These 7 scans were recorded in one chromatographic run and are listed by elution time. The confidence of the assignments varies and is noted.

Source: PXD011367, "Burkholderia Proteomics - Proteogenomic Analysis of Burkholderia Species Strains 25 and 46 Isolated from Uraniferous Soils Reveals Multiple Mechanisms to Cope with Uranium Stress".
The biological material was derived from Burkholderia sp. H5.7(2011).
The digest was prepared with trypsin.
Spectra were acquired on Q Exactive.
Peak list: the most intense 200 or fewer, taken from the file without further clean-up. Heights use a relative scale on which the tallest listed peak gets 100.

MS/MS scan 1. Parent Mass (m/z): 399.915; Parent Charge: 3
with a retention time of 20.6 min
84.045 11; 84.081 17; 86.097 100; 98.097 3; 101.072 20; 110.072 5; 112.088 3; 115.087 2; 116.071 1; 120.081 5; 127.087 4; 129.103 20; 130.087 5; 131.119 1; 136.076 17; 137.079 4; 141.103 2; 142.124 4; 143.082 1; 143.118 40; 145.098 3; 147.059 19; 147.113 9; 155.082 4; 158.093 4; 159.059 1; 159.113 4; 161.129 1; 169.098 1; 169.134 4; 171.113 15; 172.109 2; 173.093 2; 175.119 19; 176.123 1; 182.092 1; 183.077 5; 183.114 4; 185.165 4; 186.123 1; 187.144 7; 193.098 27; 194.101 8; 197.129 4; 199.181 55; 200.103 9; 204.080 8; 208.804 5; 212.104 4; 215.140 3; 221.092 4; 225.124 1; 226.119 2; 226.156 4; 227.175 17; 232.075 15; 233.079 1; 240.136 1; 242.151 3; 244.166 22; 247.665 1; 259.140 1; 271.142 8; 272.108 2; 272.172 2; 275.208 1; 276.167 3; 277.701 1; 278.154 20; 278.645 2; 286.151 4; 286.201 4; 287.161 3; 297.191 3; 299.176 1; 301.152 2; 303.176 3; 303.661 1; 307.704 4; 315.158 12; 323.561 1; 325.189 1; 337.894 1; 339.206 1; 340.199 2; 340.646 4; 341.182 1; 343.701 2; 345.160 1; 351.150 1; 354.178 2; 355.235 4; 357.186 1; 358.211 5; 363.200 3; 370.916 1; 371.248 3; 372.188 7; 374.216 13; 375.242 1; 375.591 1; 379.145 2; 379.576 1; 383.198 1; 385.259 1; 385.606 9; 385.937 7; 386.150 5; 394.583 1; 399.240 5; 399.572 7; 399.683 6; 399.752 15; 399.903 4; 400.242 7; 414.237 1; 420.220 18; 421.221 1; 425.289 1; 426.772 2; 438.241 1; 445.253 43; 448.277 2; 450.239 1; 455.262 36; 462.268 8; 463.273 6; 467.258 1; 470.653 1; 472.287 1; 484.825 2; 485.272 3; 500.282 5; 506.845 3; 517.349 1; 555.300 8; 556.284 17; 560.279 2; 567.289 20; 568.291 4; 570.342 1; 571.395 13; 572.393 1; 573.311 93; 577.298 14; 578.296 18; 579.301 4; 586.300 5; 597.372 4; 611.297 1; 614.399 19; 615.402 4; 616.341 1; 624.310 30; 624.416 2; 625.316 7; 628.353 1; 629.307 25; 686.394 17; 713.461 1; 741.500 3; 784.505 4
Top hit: ITAQAVPAK(carb)KK - 0.30 or ITAQAVPAKK(carb)K - 0.15
Fragment ions for the first candidate: y1 at 147.11, y2 at 275.21, y4 at 517.35, y5 at 614.40, y5^2 at 307.70, y6 at 713.46, y7 at 784.51, b2 at 215.14, b4 at 414.24, b5 at 485.27, b9^2 at 462.27, y1-H2O at 129.10, y1-NH3 at 130.09, y5-NH3 at 597.37, y8-NH3^2 at 448.28, b2-H2O at 197.13, b5-H2O at 467.26, a2 at 187.14, imm(Q-NH3) at 84.05, imm(K-NH3) at 84.08, imm(L/I) at 86.10, imm(Q) at 101.07, y5 iso1 at 615.40

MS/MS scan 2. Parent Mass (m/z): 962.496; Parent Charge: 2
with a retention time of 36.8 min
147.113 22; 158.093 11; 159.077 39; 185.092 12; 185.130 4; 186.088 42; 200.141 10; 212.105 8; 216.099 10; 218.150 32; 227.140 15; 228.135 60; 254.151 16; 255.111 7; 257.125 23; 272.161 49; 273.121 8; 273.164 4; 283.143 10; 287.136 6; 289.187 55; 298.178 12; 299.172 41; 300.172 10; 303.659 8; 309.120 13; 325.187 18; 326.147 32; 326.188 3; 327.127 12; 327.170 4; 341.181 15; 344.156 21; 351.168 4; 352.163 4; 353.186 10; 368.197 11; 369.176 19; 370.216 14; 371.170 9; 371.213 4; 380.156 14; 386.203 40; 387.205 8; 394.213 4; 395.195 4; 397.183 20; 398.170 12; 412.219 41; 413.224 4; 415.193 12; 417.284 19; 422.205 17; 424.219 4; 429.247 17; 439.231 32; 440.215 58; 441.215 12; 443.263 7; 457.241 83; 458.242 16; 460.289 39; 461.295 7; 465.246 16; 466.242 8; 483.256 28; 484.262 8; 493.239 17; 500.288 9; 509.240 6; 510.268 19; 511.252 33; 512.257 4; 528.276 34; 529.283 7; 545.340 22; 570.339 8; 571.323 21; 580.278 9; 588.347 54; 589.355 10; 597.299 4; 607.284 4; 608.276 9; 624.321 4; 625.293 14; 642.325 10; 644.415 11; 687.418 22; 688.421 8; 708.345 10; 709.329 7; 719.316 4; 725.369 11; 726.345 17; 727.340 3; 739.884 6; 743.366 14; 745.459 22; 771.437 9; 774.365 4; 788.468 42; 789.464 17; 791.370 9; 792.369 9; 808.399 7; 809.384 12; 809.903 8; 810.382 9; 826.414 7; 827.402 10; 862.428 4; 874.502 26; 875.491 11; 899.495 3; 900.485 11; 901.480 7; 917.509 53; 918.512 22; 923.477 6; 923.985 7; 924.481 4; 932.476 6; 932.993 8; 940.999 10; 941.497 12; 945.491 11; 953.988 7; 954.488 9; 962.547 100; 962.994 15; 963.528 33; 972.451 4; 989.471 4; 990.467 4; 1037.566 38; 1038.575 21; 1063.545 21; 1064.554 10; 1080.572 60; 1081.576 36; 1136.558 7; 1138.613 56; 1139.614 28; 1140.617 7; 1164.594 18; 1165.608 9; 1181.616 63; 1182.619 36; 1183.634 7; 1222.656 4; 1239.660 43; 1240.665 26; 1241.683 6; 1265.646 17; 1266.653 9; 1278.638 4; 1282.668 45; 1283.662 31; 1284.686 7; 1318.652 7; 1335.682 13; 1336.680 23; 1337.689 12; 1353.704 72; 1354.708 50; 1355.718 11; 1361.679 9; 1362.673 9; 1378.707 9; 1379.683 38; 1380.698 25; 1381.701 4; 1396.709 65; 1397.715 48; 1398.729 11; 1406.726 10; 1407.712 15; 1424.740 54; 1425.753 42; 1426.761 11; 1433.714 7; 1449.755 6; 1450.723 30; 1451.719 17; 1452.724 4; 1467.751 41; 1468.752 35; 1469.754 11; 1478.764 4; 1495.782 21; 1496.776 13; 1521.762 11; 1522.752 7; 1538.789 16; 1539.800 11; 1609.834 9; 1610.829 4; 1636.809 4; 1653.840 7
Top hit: SALNAANTTYETVQK(carb)AAK - 0.90
Mods: carbamylation on K15 | Chemical formula: C81H134N24O30
Fragment ions: y1 at 147.11, y2 at 218.15, y3 at 289.19, y4 at 460.29, y5 at 588.35, y6 at 687.42, y7 at 788.47, y8 at 917.51, y9 at 1080.57, y10 at 1181.62, y11 at 1282.67, y12 at 1396.71, y13 at 1467.75, y14 at 1538.79, b2 at 159.08, b3 at 272.16, b4 at 386.20, b5 at 457.24, b6 at 528.28, b7 at 642.33, b8 at 743.37, y2-H2O at 200.14, y4-NH3 at 443.26, y5-NH3 at 571.32, y7-NH3 at 771.44, y8-H2O at 899.50, y8-NH3 at 900.49, y9-NH3 at 1063.55, y10-NH3 at 1164.59, y11-NH3 at 1265.65, y12-H2O at 1378.71, y12-NH3 at 1379.68, y13-NH3 at 1450.72, y14-NH3 at 1521.76, b3-H2O at 254.15, b4-H2O at 368.20, b4-NH3 at 369.18, b5-H2O at 439.23, b5-NH3 at 440.22, b6-H2O at 510.27, b6-NH3 at 511.25, b7-NH3 at 625.29, b8-NH3 at 726.35, b9-H2O at 826.41, b10-H2O at 989.47, a5 at 429.25, a6 at 500.29, p-NH3^2 at 953.99, internal NA-CO at 158.09, internal AL at 185.13, internal NA at 186.09, internal NT at 216.10, internal LN at 228.14, internal NAA at 257.13, internal ANT at 287.14, internal ALN at 299.17, internal NAAN at 371.17, b3 iso1 at 273.16, internal ALN iso1 at 300.17, b4 iso1 at 387.21, b5-NH3 iso1 at 441.22, b5 iso1 at 458.24, y4 iso1 at 461.30, b6-NH3 iso1 at 512.26, b6 iso1 at 529.28, y5 iso1 at 589.36, y6 iso1 at 688.42, y8-NH3 iso1 at 901.48, y8 iso1 at 918.51, p-NH3^2 iso1 at 954.49, b10-H2O iso1 at 990.47, y9-NH3 iso1 at 1064.55, y9 iso1 at 1081.58, y10 iso1 at 1182.62, y11-NH3 iso1 at 1266.65, y11 iso1 at 1283.66, y12-NH3 iso1 at 1380.70, y12-NH3 iso2 at 1381.70, y12 iso1 at 1397.72, y12 iso2 at 1398.73, y13-NH3 iso1 at 1451.72, y13-NH3 iso2 at 1452.72, y13 iso1 at 1468.75, y13 iso2 at 1469.75, y14 iso1 at 1539.80

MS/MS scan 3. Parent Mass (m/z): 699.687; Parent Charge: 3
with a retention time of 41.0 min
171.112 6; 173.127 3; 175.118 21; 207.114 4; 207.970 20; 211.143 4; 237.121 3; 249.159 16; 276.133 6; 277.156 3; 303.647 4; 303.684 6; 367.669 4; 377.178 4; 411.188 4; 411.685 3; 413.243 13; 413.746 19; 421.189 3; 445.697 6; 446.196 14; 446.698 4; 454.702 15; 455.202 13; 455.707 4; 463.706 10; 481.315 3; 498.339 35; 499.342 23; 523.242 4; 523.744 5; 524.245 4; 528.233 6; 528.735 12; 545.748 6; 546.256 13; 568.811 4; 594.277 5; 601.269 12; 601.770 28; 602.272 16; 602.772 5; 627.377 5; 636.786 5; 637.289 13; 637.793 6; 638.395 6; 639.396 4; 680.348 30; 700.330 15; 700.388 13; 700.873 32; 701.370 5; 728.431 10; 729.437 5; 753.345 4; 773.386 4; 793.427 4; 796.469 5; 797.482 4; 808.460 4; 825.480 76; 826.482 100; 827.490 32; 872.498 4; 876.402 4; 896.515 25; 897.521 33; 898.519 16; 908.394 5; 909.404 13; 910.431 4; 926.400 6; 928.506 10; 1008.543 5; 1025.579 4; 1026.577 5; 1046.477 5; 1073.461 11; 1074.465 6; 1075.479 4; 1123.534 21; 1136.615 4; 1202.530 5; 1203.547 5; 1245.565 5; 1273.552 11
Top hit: unidentified

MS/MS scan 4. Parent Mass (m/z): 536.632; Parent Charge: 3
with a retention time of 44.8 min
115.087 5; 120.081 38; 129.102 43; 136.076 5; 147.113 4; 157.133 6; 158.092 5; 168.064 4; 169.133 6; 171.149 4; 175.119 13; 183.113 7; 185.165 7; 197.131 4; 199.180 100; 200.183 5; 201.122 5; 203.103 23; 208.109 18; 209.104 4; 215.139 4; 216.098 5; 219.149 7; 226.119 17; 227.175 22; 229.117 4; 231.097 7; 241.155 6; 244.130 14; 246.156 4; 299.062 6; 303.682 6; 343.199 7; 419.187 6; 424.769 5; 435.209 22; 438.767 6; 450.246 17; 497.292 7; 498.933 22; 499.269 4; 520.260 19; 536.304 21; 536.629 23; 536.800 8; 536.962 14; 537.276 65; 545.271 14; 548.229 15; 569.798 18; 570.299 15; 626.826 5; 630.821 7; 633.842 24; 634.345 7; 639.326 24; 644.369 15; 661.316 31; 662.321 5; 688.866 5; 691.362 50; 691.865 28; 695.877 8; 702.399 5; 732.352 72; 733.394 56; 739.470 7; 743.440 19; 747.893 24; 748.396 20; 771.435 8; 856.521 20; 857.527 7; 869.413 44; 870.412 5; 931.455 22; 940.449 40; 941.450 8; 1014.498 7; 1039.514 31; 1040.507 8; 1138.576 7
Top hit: LLDKVVAHAIERD(me)D - 0.35 or LLDKVVAHAIERDD(me) - 0.35 or LLDKVVAHAIER(me)DD - 0.15
Fragment ions for the first candidate: y3 at 419.19, y4 at 548.23, y5 at 661.32, y6 at 732.35, y7 at 869.41, y7^2 at 435.21, y8 at 940.45, y9 at 1039.51, y9^2 at 520.26, y10 at 1138.58, y10^2 at 569.80, y11^2 at 633.84, y12^2 at 691.36, y13^2 at 747.89, y13^3 at 498.93, b2 at 227.18, b7 at 739.47, b8^2 at 438.77, a2 at 199.18, p^3 at 536.63, internal LD-CO at 201.12, internal AH at 209.10, internal LD at 229.12, internal DK at 244.13, internal DKV at 343.20, a2 iso1 at 200.18, y13^3 iso1 at 499.27, p^3 iso1 at 536.96, y10^2 iso1 at 570.30, y11^2 iso1 at 634.35, y5 iso1 at 662.32, y12^2 iso1 at 691.87, y13^2 iso1 at 748.40, y7 iso1 at 870.41, y8 iso1 at 941.45

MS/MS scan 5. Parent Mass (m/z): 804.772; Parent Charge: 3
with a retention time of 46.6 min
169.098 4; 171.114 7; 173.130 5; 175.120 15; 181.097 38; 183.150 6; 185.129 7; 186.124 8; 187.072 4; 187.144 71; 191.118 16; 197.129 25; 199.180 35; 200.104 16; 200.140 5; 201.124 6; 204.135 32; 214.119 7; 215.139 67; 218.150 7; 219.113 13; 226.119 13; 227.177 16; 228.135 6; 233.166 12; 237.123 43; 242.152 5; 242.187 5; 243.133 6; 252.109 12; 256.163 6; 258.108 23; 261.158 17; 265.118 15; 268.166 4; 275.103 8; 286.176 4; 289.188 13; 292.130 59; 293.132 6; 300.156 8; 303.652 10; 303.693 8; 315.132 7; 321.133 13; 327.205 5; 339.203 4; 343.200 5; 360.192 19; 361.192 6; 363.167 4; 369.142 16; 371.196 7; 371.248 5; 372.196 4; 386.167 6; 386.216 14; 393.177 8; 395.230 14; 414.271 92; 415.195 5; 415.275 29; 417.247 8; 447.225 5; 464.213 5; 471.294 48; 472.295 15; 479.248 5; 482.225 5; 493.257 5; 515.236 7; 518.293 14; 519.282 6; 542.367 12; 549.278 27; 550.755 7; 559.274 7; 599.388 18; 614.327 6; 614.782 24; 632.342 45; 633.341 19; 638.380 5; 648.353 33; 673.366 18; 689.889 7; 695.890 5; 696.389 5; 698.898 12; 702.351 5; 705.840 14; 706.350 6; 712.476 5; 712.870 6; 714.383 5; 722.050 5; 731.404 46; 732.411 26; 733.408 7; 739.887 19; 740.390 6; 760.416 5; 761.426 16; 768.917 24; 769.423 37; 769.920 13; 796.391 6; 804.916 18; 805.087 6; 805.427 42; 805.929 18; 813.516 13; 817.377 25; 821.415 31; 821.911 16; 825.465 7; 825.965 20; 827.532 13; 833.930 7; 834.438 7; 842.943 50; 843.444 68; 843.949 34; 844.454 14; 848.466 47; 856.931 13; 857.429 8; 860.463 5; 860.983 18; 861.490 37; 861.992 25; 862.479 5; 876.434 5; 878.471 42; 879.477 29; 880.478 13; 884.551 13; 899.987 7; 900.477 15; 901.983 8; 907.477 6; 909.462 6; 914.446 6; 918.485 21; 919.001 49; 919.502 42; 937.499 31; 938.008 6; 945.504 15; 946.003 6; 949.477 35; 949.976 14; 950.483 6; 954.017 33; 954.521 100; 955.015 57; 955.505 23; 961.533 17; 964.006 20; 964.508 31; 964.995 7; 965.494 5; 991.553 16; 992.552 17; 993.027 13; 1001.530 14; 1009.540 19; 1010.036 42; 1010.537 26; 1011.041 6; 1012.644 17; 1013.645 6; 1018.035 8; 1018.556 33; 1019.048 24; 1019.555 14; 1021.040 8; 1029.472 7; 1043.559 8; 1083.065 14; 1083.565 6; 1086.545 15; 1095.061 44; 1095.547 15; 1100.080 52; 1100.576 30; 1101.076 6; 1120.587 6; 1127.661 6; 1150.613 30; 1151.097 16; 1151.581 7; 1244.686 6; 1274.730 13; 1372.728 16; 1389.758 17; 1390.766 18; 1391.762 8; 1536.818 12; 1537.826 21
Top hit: ITYQADALFDFDKATLK(cam)PLGK - 0.50 or ITYQADALFDFDKATLKPLGK(cam) - 0.20
Fragment ions for the first candidate: y2 at 204.14, y4 at 414.27, y5 at 599.39, y6 at 712.48, y7 at 813.52, y8 at 884.55, y9 at 1012.64, y10 at 1127.66, y11 at 1274.73, y12 at 1389.76, y13 at 1536.82, y13^2 at 768.92, y14^2 at 825.47, y15^2 at 860.98, y16^2 at 918.49, y17^2 at 954.02, y18^2 at 1018.04, b2 at 215.14, b8 at 876.43, y2-H2O at 186.12, y12-NH3 at 1372.73, y13-NH3^2 at 760.42, y17-NH3^2 at 945.50, y18-NH3^2 at 1009.54, b2-H2O at 197.13, b3-H2O at 360.19, b5-H2O at 559.27, a2 at 187.14, internal ADA at 258.11, internal PLG at 268.17, internal ATL at 286.18, internal YQA at 363.17, internal QADA at 386.17, internal TYQ at 393.18, internal TYQA at 464.21, b3-H2O iso1 at 361.19, y4 iso1 at 415.28, y13^2 iso1 at 769.42, y13^2 iso2 at 769.92, y15^2 iso1 at 861.49, y15^2 iso2 at 861.99, y17-NH3^2 iso1 at 946.00, y18-NH3^2 iso1 at 1010.04, y18-NH3^2 iso2 at 1010.54, y18-NH3^2 iso3 at 1011.04, y9 iso1 at 1013.65, y12 iso1 at 1390.77, y12 iso2 at 1391.76, y13 iso1 at 1537.83

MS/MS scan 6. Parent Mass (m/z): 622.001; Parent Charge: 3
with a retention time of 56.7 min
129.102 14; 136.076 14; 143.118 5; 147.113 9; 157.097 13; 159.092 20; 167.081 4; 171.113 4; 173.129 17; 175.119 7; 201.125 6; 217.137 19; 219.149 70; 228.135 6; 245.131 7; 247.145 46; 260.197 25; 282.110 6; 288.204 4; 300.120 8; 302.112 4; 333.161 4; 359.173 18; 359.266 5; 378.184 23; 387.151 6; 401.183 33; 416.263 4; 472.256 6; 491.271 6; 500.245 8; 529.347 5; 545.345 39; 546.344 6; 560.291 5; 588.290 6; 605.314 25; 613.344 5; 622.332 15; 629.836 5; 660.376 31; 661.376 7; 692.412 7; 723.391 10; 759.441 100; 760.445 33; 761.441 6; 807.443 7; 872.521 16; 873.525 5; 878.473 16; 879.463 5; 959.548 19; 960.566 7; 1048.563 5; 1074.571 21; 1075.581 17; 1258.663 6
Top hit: FVMLNPSDSIVDWVLK with an M+1 precursor - 0.99
Mods: none | Chemical formula: C87H135N19O24S
Fragment ions: y1 at 147.11, y2 at 260.20, y3 at 359.27, y4 at 545.35, y5 at 660.38, y6 at 759.44, y7 at 872.52, y8 at 959.55, y9 at 1074.57, y11 at 1258.66, y11^2 at 629.84, b2 at 247.15, b3 at 378.18, b4 at 491.27, b5 at 605.31, y1-H2O at 129.10, b5-NH3 at 588.29, a2 at 219.15, internal SI-CO at 173.13, internal SI at 201.13, internal ML-CO at 217.14, internal LN at 228.14, internal ML at 245.13, internal PSD-H2O at 282.11, internal PSD at 300.12, internal DW at 302.11, internal MLN at 359.17, internal PSDS at 387.15, internal VDW at 401.18, imm(W) at 159.09, y4 iso1 at 546.34, y5 iso1 at 661.38, y6 iso1 at 760.45, y6 iso2 at 761.44, y7 iso1 at 873.53, y9 iso1 at 1075.58

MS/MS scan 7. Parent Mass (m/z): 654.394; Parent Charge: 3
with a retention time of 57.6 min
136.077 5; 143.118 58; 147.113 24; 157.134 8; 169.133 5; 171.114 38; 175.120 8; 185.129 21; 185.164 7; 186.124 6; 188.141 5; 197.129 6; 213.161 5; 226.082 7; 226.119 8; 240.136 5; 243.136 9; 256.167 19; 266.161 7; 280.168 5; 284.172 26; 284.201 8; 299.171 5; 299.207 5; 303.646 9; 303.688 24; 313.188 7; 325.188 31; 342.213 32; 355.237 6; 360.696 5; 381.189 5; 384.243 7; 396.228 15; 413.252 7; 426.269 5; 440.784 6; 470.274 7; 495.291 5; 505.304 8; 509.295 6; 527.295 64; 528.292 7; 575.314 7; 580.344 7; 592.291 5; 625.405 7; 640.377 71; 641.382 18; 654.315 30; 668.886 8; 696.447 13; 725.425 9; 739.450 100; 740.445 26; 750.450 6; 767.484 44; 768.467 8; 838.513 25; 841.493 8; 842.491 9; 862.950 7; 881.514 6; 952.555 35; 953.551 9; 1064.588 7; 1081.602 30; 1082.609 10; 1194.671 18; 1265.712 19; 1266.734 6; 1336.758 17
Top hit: AVK(carb)AVLAALENVVLGSVHK - 0.60 or (carb)-AVKAVLAALENVVLGSVHK - 0.30
Fragment ions for the first candidate: y1 at 147.11, y2 at 284.17, y4 at 470.27, y5 at 527.30, y6 at 640.38, y7 at 739.45, y8 at 838.51, y9 at 952.56, y10 at 1081.60, y11 at 1194.67, y12 at 1265.71, y13 at 1336.76, y13^2 at 668.89, y14^2 at 725.43, b2 at 171.11, b3 at 342.21, b4 at 413.25, b6 at 625.41, b7 at 696.45, b8 at 767.48, b8^2 at 384.24, b9^2 at 440.78, b10^2 at 505.30, y2-H2O at 266.16, y10-NH3 at 1064.59, b3-NH3 at 325.19, b4-NH3 at 396.23, b5-NH3 at 495.29, b8-NH3 at 750.45, a2 at 143.12, internal LA-CO at 157.13, internal LA at 185.13, internal VL-CO at 185.16, internal VL at 213.16, internal LE at 243.14, internal LAA at 256.17, internal NVV at 313.19, internal AVLA at 355.24, internal GSVH at 381.19, internal NVVL at 426.27, y6 iso1 at 641.38, y9 iso1 at 953.55, y10 iso1 at 1082.61